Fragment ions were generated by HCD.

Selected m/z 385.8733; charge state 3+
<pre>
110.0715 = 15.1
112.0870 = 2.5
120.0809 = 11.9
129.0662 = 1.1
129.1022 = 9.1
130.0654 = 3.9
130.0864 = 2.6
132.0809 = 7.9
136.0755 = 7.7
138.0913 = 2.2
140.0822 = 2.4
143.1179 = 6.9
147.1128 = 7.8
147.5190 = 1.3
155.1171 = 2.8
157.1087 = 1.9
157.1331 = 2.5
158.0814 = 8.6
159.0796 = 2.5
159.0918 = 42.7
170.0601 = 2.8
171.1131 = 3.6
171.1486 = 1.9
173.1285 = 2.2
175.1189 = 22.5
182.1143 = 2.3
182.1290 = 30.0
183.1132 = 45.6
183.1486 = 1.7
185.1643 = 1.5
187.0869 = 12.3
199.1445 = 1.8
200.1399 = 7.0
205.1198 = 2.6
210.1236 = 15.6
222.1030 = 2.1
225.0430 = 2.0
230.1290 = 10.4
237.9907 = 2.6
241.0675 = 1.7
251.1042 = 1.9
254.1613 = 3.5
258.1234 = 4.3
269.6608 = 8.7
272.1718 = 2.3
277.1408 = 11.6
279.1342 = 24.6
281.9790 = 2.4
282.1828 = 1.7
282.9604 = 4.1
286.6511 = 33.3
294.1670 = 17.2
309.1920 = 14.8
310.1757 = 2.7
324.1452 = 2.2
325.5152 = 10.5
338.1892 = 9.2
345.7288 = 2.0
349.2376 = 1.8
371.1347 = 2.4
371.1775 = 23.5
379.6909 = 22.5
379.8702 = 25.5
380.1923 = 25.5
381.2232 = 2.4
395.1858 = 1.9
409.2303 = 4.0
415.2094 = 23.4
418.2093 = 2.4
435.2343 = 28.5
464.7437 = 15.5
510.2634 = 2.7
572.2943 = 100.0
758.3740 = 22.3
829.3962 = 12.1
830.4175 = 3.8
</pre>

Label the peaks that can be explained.
  279.1342 y2
  435.2343 y3
  572.2943 y4
  286.6511 y4++
  758.3740 y5
  379.6909 y5++
  415.2094 y6++
  277.1408 y6+++
  464.7437 y7++
  418.2093 y3-NH3
  371.1775 y5-NH3++
  210.1236 b2-H2O
  309.1920 b3-H2O
  310.1757 b3-NH3
  200.1399 a2
  379.8702 prec-H2O+++
  143.1179 VA-CO internal
  171.1131 VA internal
  171.1486 VV-CO internal
  199.1445 VV internal
  230.1290 AW-CO internal
  254.1613 RP internal
  258.1234 AW internal
  294.1670 HR internal
  324.1452 WH internal
  395.1858 AWH internal
  110.0715 H immonium
  112.0870 R-NH3 immonium
  136.0755 Y immonium
  159.0918 W immonium

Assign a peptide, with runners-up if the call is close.
QVVAWHRPY
Confidence: 99%